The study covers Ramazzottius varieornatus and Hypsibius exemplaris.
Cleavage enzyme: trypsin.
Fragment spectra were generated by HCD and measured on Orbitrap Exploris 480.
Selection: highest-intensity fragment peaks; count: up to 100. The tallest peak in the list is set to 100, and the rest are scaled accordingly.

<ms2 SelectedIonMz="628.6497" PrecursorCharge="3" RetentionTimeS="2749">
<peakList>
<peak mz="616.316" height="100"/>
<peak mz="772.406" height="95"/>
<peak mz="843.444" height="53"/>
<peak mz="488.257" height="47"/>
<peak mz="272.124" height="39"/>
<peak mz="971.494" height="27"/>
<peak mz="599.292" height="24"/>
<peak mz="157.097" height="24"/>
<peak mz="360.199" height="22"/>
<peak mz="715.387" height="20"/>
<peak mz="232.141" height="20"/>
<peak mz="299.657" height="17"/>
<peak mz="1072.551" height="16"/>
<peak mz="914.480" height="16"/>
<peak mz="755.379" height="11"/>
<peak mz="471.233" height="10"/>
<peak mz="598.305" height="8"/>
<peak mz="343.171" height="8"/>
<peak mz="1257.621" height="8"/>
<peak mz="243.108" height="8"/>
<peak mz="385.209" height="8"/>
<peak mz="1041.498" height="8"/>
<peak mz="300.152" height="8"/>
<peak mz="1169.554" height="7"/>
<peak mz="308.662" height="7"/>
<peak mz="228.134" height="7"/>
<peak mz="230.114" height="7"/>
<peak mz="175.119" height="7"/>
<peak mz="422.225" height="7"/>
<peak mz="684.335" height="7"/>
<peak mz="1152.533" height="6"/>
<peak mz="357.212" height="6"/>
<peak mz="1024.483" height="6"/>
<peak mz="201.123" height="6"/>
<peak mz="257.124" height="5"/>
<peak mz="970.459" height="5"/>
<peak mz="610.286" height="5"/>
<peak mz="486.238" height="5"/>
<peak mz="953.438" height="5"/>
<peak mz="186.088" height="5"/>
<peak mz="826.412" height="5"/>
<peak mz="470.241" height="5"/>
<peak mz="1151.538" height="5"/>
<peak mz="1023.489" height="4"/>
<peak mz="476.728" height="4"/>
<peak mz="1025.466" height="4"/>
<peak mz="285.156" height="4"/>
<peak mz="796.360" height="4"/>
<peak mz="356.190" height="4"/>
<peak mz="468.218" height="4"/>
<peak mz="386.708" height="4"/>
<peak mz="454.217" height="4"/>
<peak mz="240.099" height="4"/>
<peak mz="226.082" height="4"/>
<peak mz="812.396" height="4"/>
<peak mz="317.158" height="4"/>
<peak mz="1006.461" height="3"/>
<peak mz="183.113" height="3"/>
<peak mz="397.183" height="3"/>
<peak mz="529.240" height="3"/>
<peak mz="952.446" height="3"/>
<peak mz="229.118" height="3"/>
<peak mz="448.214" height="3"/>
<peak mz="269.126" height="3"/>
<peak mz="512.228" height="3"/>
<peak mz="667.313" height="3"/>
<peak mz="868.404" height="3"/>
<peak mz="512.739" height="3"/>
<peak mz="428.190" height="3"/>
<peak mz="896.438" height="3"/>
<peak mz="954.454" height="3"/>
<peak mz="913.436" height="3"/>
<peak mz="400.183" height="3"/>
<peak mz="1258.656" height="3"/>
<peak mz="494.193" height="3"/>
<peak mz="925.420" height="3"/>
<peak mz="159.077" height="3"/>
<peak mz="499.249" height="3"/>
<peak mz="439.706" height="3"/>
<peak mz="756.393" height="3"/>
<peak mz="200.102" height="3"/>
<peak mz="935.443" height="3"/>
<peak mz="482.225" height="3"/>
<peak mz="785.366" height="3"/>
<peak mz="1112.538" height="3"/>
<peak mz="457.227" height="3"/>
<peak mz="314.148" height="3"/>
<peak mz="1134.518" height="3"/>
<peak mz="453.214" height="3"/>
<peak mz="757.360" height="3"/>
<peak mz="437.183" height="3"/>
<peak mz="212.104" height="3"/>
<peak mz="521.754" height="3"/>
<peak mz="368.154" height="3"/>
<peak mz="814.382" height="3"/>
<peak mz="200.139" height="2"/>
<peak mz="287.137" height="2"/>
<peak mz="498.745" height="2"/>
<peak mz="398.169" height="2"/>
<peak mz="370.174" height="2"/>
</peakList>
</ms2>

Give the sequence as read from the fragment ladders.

The precursor has m/z 628.6497 and charge 3+, which gives a neutral mass of 1882.927 Da.

Series: y; read from: C-terminus; start: water plus a proton (19.018):
y1 175.119: +156.101 = R
y2 232.141: +57.022 = G
y3 360.199: +128.058 = Q
y4 488.257: +128.058 = Q
y5 616.316: +128.059 = Q
y6 715.387: +99.071 = V
y7 772.406: +57.019 = G
y8 843.444: +71.038 = A
y9 914.480: +71.036 = A
y10 971.494: +57.014 = G
y11 1072.551: +101.057 = T
y13 1257.621: +185.070 = a gap (could be A + N, or G + Q, in either order)
Remainder from the last y ion to MH+: 626.31 = a gap, left open

From a start of one proton (1.007), the b ions read from the N-terminal end:
b ion 157.097: +156.090 = a gap (could be R, or G + V, in either order)
b ion 272.124: +115.027 = D
b ion 385.209: +113.085 = L/I
b ion 499.249: +114.040 = N
b ion 684.335: +185.086 = a gap (could be A + N, or G + Q, in either order)
b ion 812.396: +128.061 = Q
b ion 913.436: +101.040 = T
b ion 970.459: +57.023 = G
b ion 1041.498: +71.039 = A
b ion 1112.538: +71.040 = A
b ion 1169.554: +57.016 = G

b 499.249 plus y 1257.621 differs from the neutral mass plus two protons by 128.07 = Q
b 684.335 plus y 1257.621 differs from the neutral mass plus two protons by 57.01 = G

The steps fix [156.090]DLNQGQTGAAGVQQQGR, where a mass stands for residues that they leave open. Leu and Ile weigh the same, so both are written L.

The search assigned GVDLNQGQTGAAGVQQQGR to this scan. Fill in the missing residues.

The gap of 156.090 is GV, calculated 156.090.
Peptide mass: 1882.925 Da (calculated).

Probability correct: 0.99
Ions assigned:
b2 157.097
internal TG 159.077
y1 175.119
internal QG 186.088
internal GAA 200.102
internal LN-CO 200.139
internal DL-CO 201.123
internal QT-H2O 212.104
internal LN 228.134
internal DL 229.118
internal QT 230.114
y2 232.141
internal NQ 243.108
internal QQ 257.124
internal GQT-H2O 269.126
b3 272.124
internal GVQ 285.156
internal GQT 287.137
y5-NH3++ 300.152
y5++ 308.662
internal QGQ 314.148
y3-NH3 343.171
internal LNQ 356.190
a4 357.212
y3 360.199
b4 385.209
y7++ 386.708
y8++ 422.225
internal NQGQ 428.190
y4-NH3 471.233
b5-NH3 482.225
y4 488.257
b5 499.249
y5-NH3 599.292
b6-NH3 610.286
y5 616.316
b7 684.335
y6 715.387
y7-NH3 755.379
y7 772.406
b8 812.396
y8-NH3 826.412
y8 843.444
b9 913.436
y9 914.480
b10-H2O 952.446
b10-NH3 953.438
b10 970.459
y10 971.494
b11-H2O 1023.489
b11 1041.498
y11 1072.551
b12 1112.538
b13-H2O 1151.538
b13-NH3 1152.533
b13 1169.554
y13 1257.621